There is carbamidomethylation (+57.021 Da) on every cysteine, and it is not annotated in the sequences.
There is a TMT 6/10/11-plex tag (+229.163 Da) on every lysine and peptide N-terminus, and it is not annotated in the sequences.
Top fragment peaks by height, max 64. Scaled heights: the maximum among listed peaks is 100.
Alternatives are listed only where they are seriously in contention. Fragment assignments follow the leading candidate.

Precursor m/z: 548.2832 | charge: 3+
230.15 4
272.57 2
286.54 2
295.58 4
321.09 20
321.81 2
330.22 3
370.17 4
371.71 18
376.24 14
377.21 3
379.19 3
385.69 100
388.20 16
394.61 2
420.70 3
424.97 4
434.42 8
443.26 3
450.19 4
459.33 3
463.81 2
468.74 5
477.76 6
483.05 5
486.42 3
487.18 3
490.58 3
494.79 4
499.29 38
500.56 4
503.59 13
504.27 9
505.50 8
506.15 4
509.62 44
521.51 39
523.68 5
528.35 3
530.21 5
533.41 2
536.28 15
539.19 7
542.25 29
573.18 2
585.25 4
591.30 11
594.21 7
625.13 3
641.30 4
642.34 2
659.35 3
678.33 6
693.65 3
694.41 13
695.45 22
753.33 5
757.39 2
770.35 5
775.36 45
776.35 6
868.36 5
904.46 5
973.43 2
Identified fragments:
m/z 376.24: y1
m/z 504.27: y2
m/z 591.30: y3
m/z 678.33: y4
m/z 775.36: y5
m/z 388.20: y5 2+
m/z 904.46: y6
m/z 536.28: y7 2+
m/z 868.36: b4
m/z 973.43: y7-H3PO4
m/z 641.30: b3-H3PO4
m/z 321.09: b3-H3PO4 2+
m/z 770.35: b4-H3PO4
m/z 385.69: b4-H3PO4 2+
m/z 477.76: b6-H3PO4 2+
m/z 521.51: b7-H3PO4 2+
m/z 585.25: b8-H3PO4 2+
m/z 434.42: b5-H3PO4 2+ or b4 2+
m/z 542.25: parent-H2O 3+
m/z 377.21: y1 M+1
m/z 642.34: b3-H3PO4 M+1
m/z 776.35: y5 M+1
Sequence: RWS(+79.97)EPSSQK - 0.99
PTMs: phosphorylation on S3
Formula: C63[13C]8H114N17[15N]2O23P
Theoretical neutral mass: 1641.8282 Da
Bonds covered: 7 of 8
Taxon: Homo sapiens
Measured neutral mass: 1641.828 Da
Residues the ladder does not order: R1-W2

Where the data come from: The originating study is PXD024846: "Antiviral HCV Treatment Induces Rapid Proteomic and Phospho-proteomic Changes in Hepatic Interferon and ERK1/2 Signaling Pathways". The sample is from Homo sapiens. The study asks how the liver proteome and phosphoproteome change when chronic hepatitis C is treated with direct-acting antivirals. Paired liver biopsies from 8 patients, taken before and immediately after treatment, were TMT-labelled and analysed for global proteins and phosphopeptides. Sample conditions: material: liver biopsy; clinical group: chronic hepatitis C virus infection; treatment: before and after direct-acting antiviral therapy mixed in TMT plex. Spectra were acquired on Orbitrap Fusion. MS2 resolution: low (0.5 m/z tolerance).